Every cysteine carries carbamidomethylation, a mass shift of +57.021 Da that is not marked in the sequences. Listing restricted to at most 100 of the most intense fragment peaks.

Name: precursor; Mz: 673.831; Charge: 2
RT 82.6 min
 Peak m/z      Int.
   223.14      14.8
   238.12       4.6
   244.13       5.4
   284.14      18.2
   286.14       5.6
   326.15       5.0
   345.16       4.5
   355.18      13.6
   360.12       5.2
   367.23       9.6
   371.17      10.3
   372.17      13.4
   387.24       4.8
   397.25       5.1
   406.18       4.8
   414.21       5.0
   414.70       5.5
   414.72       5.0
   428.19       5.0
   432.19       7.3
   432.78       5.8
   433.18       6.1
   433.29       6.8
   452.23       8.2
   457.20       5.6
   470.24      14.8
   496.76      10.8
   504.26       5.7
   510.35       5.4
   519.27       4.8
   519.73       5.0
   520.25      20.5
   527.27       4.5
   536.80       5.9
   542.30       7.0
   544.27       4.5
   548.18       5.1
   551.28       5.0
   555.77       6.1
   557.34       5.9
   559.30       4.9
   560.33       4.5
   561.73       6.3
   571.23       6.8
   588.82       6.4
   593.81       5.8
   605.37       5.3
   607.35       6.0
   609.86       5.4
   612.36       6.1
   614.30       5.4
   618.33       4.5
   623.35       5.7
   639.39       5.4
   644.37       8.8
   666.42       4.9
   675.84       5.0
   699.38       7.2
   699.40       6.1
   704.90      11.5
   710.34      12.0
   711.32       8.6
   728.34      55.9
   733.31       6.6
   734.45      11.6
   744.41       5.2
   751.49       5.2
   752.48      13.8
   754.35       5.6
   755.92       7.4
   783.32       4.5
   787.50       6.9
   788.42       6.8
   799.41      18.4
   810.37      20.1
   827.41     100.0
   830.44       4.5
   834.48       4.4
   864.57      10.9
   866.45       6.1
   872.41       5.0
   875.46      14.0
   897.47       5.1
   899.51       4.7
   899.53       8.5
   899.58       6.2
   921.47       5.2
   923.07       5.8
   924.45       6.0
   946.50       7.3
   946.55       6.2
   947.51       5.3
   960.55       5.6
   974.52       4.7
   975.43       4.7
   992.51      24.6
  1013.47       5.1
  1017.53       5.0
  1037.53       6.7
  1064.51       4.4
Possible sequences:
- CPLVGSNVPWAF: 99%
Formula: C63H91N15O16S | Explained intensity: 36% | Bond coverage: 7 of 11 | Precursor neutral mass: 1345.647 Da | Residues the ladder does not order: C1-L3, W10-F12
Fragment ions:
244.13 int VGS
355.18 int PWA
367.23 int PLVG
371.17 b3
452.23 b4-18
470.24 b4
520.25 y4
527.27 b5
614.30 b6
710.34 b7-18
711.32 b7-17
728.34 b7
799.41 a8
810.37 b8-17
827.41 b8
924.45 b9

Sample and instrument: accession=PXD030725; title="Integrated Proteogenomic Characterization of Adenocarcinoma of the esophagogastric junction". The sample under study is from Homo sapiens. Sample details: material: esophagogastric junction tissue. The sample was digested using trypsin. Measurements were performed with autoflex as the instrument.